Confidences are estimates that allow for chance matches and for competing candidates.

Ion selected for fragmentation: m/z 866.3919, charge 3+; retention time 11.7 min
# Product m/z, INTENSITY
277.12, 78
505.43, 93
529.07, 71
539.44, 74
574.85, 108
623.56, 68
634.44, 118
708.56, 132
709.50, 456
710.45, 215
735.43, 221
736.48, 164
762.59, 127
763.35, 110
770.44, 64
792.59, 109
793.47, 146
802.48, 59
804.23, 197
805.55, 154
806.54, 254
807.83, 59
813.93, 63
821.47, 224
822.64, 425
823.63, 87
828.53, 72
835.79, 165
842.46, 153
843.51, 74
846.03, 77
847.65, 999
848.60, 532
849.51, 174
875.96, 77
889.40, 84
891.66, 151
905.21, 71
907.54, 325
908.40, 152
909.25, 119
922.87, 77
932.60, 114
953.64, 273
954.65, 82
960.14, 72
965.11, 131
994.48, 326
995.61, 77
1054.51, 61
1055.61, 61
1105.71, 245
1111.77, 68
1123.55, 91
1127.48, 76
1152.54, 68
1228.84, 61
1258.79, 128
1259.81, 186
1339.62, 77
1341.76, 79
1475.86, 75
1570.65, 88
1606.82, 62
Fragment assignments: 822.64 is y15^2 | 994.48 is y9 | 907.54 is y8 | 953.64 is b9 | 735.43 is y6 | 908.40 is y8 iso1 | 793.47 is b15-H2O^2 | 1258.79 is b12 | 634.44 is y5 | 792.59 is y7 | 505.43 is y4 | 1123.55 is y10 | 889.40 is y8-H2O | 954.65 is b9 iso1 | 995.61 is y9 iso1 | 1339.62 is y12 | 846.03 is b16^2 | 1111.77 is b11 | 1152.54 is b22-H2O^2 | 813.93 is y15-H2O^2 | 802.48 is b15^2
Best hit: TQVLTHSSVTGFSEESN[+0.9840]GTENDTR
Conf.: more likely than not
Neutral mass: 2596.154 Da

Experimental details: Enzyme: trypsin. The instrument in this experiment was LTQ Orbitrap Elite. MS2 resolution: low (0.5 m/z tolerance).